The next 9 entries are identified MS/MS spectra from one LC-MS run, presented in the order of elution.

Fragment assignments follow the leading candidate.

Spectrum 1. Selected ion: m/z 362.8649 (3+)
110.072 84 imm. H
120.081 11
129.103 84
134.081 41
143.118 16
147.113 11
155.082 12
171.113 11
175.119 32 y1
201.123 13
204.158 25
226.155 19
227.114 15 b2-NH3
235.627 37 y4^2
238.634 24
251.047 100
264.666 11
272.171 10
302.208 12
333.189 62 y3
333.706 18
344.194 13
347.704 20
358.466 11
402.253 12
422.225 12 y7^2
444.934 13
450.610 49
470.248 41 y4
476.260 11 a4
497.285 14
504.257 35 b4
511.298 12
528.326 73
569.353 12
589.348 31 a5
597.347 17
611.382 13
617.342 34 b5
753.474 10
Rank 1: SRPYLHGTR
Confidence: firm
Intensity explained: 36%
Bond coverage: 5 of 8
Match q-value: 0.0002
Species: Homo sapiens
Stretches of unproven order: S1-R2, P3-Y4, G7-T8

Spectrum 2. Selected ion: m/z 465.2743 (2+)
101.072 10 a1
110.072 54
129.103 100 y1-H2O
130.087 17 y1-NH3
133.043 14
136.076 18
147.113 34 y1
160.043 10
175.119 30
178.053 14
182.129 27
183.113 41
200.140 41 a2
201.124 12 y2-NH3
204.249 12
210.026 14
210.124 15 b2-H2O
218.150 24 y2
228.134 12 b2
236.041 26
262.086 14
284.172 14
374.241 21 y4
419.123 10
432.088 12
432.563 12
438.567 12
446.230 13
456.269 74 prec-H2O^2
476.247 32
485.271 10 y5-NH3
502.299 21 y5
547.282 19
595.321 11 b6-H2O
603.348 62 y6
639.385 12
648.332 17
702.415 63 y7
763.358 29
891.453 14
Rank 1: QVVTQGVAK
Confidence: firm
Intensity explained: 53%
Bond coverage: 6 of 8
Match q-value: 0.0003
Species: Homo sapiens
Stretches of unproven order: Q1-V2, G6-V7

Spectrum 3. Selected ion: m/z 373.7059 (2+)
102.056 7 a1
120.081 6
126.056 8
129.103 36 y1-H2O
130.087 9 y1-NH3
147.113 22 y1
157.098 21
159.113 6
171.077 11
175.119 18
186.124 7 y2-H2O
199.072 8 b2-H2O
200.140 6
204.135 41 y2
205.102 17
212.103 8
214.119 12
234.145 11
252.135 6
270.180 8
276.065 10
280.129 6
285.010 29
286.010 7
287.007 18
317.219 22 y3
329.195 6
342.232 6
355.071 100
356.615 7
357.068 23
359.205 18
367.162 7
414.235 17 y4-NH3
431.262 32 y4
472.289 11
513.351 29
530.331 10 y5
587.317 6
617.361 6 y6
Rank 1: ESVNLGK
Confidence: firm
Intensity explained: 34%
Bond coverage: 6 of 6
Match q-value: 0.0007
Species: Homo sapiens
Stretches of unproven order: none

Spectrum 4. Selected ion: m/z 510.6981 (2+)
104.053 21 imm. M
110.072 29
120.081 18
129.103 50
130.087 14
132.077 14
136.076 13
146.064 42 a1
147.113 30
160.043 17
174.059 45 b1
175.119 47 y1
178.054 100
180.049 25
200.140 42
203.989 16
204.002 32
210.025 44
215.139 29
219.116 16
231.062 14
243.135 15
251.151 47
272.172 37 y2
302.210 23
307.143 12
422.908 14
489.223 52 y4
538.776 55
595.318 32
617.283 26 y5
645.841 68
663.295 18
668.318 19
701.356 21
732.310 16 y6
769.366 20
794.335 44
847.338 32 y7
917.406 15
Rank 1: (+42.01)-MDDQGC(+57.02)PR
Confidence: firm
Intensity explained: 26%
Bond coverage: 6 of 7
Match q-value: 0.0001
Species: Homo sapiens
Stretches of unproven order: G5-C6

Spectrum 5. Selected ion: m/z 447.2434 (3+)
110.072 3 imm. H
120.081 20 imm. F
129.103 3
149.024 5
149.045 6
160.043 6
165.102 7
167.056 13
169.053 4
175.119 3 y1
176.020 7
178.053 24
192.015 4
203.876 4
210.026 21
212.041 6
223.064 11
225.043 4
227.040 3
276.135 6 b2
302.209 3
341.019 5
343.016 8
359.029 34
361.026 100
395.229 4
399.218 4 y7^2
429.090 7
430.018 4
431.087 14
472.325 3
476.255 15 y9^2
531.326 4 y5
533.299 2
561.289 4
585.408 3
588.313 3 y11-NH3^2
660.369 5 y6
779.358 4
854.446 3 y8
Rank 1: FQLPGHEAATLR
Confidence: firm
Intensity explained: 17%
Bond coverage: 7 of 11
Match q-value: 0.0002
Species: Homo sapiens
Stretches of unproven order: F1-Q2, A8-L11

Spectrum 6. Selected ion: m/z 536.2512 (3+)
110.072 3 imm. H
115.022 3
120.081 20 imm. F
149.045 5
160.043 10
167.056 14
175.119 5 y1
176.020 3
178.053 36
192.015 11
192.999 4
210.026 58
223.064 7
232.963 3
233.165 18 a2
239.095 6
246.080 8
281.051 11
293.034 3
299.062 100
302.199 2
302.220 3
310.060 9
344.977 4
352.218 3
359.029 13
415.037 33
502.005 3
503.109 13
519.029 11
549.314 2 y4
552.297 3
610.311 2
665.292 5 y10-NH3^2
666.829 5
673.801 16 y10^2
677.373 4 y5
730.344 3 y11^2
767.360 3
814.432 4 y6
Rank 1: FIC(+57.02)EQDHQNFLR
Confidence: firm
Intensity explained: 17%
Bond coverage: 6 of 11
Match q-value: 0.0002
Species: Homo sapiens
Stretches of unproven order: C3-D6, N9-L11

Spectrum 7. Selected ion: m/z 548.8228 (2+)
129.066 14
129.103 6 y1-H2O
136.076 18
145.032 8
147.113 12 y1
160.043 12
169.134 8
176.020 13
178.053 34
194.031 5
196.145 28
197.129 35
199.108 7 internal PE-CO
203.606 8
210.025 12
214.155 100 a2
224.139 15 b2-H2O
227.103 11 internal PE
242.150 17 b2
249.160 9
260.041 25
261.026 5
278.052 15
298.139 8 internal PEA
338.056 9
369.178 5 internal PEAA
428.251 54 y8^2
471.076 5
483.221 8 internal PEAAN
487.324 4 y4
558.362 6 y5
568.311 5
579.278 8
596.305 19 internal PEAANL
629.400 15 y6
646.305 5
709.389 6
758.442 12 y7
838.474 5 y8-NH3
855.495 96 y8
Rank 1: QIPEAANLIK
Confidence: firm
Intensity explained: 58%
Bond coverage: 6 of 9
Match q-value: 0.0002
Species: Homo sapiens
Stretches of unproven order: Q1-I2, N7-I9

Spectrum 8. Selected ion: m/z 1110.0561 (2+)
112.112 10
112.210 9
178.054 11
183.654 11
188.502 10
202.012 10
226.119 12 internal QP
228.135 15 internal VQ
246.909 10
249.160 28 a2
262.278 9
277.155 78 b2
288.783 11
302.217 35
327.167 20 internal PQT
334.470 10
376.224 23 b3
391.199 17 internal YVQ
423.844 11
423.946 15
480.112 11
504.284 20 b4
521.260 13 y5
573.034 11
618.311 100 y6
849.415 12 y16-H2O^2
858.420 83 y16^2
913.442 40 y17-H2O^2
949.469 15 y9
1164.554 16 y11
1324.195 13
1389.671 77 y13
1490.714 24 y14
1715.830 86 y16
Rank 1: IYVQPQTPQSQMSLPASSEK
Confidence: good
Intensity explained: 77%
Bond coverage: 9 of 19
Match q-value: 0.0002
Species: Homo sapiens
Stretches of unproven order: I1-Y2, P5-Q6, P8-Q9, S10-Q11, M12-L14, A16-K20

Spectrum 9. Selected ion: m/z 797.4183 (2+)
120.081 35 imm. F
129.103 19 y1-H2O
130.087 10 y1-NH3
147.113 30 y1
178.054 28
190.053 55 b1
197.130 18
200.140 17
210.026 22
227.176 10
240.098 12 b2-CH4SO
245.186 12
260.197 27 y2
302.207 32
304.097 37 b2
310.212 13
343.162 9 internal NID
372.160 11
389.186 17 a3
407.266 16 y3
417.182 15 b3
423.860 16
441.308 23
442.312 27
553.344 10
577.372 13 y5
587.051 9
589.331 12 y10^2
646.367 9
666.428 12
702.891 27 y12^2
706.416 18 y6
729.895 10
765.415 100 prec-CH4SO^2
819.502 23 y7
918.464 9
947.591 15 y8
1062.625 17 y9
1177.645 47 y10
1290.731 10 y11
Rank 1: (+42.01)-M(+15.99)NIDDKLEGLFLK
Confidence: firm
Intensity explained: 66%
Bond coverage: 11 of 12
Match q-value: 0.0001
Species: Homo sapiens
Stretches of unproven order: G9-L10

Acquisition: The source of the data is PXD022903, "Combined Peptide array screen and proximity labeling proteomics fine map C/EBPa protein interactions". The sample comes from Homo sapiens. Conditions of this sample: strain: NB4; material: cells; extract: neutravidin pulldown of biotinylated proteins; method: BioID, label-free DDA, Q Exactive HF-X. Digestion was done with trypsin. Fragmentation technique: HCD.